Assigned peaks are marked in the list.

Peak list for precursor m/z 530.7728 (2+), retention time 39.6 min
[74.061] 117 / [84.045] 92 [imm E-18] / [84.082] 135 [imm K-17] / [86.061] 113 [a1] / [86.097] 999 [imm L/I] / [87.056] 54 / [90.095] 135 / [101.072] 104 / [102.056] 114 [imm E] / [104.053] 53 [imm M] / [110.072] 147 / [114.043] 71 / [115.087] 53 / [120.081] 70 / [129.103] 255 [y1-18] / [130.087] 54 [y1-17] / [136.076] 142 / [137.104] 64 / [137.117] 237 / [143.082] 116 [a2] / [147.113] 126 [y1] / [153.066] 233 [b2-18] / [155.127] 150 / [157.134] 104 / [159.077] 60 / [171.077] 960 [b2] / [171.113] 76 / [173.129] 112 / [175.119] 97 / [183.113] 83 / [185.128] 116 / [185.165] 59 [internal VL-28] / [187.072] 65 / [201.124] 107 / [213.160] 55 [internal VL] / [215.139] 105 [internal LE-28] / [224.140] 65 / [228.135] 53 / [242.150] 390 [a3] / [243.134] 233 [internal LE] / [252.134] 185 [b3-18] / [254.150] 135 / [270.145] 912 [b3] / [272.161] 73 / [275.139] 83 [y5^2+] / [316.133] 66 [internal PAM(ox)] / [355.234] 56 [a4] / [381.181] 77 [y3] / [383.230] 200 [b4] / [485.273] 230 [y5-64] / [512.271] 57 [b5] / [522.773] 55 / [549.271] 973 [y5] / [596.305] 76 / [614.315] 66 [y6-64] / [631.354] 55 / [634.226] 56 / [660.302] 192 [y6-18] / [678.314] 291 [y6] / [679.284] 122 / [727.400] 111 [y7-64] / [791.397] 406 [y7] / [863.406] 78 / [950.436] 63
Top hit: (ac)-AGVLEPAM(ox)SK, probability 0.85
Modified residues: acetylation on the N-terminus and oxidation on M8
Chemical formula: C45H77N11O16S
Calculated mass: 1059.5270 Da
Precursor mass error: +3.8 ppm
Cleavages seen: 6 of 9
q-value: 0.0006
Precursor neutral mass: 1059.531 Da
Order not shown by the fragments: A1-G2, P6-A7, M8-S9

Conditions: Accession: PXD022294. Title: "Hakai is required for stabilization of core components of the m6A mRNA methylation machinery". The sample derives from Drosophila melanogaster. Sample details: strain: S2R+; material: cells; silac mix: Hakai knockdown (heavy) vs lacZ control knockdown (light), forward. Peptides were produced with trypsin as the protease. Data were collected with HCD fragmentation on Q Exactive Plus.